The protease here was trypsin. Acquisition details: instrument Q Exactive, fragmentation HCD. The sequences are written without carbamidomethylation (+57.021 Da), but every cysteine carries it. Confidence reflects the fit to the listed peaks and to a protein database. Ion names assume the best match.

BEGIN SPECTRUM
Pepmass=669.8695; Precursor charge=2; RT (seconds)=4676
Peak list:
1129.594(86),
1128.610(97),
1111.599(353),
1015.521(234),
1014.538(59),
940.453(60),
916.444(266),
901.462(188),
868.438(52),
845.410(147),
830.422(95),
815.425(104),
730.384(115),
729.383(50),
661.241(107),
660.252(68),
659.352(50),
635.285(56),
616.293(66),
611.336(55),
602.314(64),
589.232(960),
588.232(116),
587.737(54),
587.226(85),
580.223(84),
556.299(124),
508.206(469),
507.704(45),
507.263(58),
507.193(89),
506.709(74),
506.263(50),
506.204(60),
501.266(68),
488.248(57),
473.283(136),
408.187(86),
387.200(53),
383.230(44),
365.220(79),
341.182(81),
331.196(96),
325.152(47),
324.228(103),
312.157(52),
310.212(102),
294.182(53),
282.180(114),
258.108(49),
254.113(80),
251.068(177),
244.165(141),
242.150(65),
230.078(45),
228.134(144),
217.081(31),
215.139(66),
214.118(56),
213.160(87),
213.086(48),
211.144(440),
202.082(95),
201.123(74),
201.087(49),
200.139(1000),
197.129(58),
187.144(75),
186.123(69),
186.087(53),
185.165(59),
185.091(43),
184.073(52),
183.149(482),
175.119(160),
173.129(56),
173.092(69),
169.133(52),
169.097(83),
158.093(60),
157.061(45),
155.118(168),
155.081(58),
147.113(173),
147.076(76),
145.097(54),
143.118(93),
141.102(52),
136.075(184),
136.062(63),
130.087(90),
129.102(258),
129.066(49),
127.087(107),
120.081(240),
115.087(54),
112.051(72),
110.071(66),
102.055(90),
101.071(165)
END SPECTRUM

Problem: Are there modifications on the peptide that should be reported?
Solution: No reportable modification.

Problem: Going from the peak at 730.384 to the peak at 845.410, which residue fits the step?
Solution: The difference is 115.026, which corresponds to aspartate (D), residue mass 115.027.

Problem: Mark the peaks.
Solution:
175.119	y1
473.283	y4
659.352	y6
730.384	y7
845.410	y8
916.444	y9
1015.521	y10
1128.610	y11
211.144	b2
324.228	b3
158.093	y1-NH3
183.149	a2
258.108	ADA internal
310.212	PLV internal
101.071	Q immonium

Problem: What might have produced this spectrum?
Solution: LPLVADAADAQVR (high)

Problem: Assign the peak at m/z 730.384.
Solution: At m/z 730.384 the ion is y7, which denotes the last 7 residues (AADAQVR), charge 1+.

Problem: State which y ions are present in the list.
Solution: y1, y4, y6, y7, y8, y9, y10 and y11.